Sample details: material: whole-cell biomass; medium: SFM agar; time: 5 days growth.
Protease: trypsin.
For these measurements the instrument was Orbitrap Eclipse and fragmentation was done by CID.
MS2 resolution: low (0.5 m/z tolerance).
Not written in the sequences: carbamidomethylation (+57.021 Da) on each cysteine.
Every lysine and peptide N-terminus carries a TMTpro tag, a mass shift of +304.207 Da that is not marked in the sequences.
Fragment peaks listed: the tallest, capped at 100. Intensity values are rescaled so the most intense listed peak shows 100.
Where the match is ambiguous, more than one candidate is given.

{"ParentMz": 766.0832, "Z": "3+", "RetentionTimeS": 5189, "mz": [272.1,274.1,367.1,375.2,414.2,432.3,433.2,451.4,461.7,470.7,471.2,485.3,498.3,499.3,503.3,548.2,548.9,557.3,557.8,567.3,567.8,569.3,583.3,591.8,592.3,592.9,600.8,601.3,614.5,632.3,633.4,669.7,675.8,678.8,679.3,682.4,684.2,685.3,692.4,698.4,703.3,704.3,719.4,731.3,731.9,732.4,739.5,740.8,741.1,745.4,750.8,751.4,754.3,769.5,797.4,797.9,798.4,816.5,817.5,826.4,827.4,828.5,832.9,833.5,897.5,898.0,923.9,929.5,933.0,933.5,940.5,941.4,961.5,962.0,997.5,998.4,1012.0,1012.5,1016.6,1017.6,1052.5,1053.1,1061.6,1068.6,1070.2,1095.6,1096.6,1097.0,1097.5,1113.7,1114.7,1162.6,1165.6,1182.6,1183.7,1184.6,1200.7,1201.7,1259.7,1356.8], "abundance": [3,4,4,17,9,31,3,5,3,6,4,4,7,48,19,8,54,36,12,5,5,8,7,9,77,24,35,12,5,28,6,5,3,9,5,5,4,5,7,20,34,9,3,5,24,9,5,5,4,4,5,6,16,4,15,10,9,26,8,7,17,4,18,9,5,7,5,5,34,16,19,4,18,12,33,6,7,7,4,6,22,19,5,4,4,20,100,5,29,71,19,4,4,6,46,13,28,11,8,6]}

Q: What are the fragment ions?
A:
  274.1 y(2)
  375.2 y(3)
  432.3 y(4)
  503.3 y(5)
  632.3 y(6)
  703.3 y(7)
  816.5 y(8)
  929.5 y(9)
  1016.6 y(10)
  1113.7 y(11)
  557.3 y(11) 2+
  1200.7 y(12)
  600.8 y(12) 2+
  1356.8 y(14)
  678.8 y(14) 2+
  569.3 b(2)
  698.4 b(3)
  827.4 b(4)
  940.5 b(5)
  997.5 b(6)
  499.3 b(6) 2+
  1096.6 b(7)
  1183.7 b(8)
  797.4 b(12) 2+
  832.9 b(13) 2+
  897.5 b(14) 2+
  933.0 b(15) 2+
  961.5 b(16) 2+
  1012.0 b(17) 2+
  1061.6 b(18) 2+
  485.3 y(5)-H2O
  1095.6 y(11)-H2O
  1182.6 y(12)-H2O
  591.8 y(12)-H2O 2+
  1165.6 b(8)-H2O
  731.9 b(11)-H2O 2+
  1068.6 a(7)
  414.2 y(4)-H2O or b(4) 2+
  433.2 y(4) 13C
  633.4 y(6) 13C
  704.3 y(7) 13C
  817.5 y(8) 13C
  828.5 b(4) 13C
  941.4 b(5) 13C
  998.4 b(6) 13C
  1114.7 y(11) 13C
  1184.6 b(8) 13C
  1201.7 y(12) 13C

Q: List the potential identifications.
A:
1. TYEELGVSPSLLAEAGTVR (0.99)

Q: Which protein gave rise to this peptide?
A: Isopentenyl-diphosphate Delta-isomerase (idi, A0A291QK94), residues 100 to 118.

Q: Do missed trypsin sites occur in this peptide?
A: Count: 0.

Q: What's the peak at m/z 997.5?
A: The signal at m/z 997.5 is annotated b(6): the first 6 residues (TYEELG), charge 1+.